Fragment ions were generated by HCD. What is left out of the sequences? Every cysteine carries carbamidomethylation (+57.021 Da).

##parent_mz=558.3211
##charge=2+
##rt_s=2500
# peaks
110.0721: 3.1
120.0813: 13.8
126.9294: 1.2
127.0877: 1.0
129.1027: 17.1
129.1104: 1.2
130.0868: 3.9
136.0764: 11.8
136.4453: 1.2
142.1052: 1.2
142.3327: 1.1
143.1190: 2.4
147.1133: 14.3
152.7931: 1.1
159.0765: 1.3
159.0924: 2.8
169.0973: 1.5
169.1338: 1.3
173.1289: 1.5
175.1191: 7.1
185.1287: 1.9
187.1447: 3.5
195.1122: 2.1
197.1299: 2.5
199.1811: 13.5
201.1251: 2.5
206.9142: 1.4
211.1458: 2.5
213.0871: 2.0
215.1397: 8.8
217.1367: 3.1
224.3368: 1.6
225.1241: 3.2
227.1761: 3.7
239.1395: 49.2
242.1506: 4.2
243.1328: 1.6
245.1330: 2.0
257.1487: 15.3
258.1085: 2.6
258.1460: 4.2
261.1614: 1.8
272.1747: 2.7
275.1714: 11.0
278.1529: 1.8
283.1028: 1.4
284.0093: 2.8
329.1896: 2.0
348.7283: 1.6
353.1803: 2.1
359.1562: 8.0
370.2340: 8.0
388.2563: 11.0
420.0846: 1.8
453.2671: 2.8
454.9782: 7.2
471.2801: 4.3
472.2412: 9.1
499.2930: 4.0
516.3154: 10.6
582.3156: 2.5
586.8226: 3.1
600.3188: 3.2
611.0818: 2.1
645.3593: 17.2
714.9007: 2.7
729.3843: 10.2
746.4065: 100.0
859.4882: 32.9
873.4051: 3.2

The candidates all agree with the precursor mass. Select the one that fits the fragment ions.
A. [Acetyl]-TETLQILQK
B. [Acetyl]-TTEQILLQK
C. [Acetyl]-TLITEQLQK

Candidate C: [Acetyl]-TLITEQLQK.

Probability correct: 99%
Annotated peaks: y1+ = 147.11 | y2+ = 275.17 | y3+ = 388.26 | y4+ = 516.32 | y5+ = 645.36 | y6+ = 746.41 | y7+ = 859.49 | b2+ = 257.15 | b3+ = 370.23 | b4+ = 471.28 | b5+ = 600.32 | y1-H2O+ = 129.10 | y1-NH3+ = 130.09 | y2-NH3+ = 258.15 | y4-NH3+ = 499.29 | y6-NH3+ = 729.38 | b2-H2O+ = 239.14 | b4-H2O+ = 453.27 | b5-H2O+ = 582.32 | internal IT-CO = 187.14 | internal IT-H2O = 197.13 | internal LI-CO = 199.18 | internal IT = 215.14 | internal LI = 227.18 | internal QL = 242.15 | internal EQ = 258.11 | internal TEQ = 359.16 | internal ITEQ = 472.24